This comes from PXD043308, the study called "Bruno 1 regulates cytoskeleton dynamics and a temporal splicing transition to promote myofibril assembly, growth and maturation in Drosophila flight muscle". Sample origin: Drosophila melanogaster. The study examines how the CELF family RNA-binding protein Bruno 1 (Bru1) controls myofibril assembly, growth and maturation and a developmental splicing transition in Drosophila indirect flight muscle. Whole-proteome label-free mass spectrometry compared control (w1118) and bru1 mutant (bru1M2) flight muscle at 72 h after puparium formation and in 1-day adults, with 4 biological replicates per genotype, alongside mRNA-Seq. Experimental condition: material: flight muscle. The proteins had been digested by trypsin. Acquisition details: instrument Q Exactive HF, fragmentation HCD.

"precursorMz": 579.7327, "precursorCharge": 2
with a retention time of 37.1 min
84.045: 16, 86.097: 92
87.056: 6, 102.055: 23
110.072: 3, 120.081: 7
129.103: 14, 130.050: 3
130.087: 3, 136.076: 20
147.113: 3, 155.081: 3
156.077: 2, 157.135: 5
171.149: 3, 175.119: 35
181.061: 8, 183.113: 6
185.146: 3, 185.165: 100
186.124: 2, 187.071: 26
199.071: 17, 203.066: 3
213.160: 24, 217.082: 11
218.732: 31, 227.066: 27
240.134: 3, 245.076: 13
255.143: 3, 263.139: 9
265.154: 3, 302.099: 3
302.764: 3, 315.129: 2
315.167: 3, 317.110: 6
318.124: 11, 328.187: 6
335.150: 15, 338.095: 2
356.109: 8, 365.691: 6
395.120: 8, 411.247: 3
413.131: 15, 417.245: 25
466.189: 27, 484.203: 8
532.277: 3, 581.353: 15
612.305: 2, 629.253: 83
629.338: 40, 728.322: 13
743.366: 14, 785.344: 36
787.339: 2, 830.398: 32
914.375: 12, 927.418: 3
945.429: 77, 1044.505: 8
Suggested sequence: EDEGVYMC(+57.02)R [99%]
Modified residues: carbamidomethylation on C8; Formula: C46H71N13O18S2; Monoisotopic mass: 1157.4481 Da; Matched intensity: 35%; Source protein: Titin (sls, Q9I7U4); Observed mass: 1157.451 Da
Fragment ions: 84.045 imm(E-H2O), 102.055 a1, 136.076 imm(Y), 175.119 y1, 217.082 a2, 227.066 b2-H2O, 245.076 b2, 302.099 DEG internal, 315.129 y4^2+, 318.124 y2-NH3, 335.150 y2, 356.109 b3-H2O, 413.131 b4-H2O, 466.189 y3, 629.253 y4, 728.322 y5, 785.344 y6
Probably co-isolated: LVDSNPDIER (2+, m/z 579.29): 213.160 b2, 328.187 b3, 417.245 y3, 743.366 y6, 830.398 y7, 945.429 y8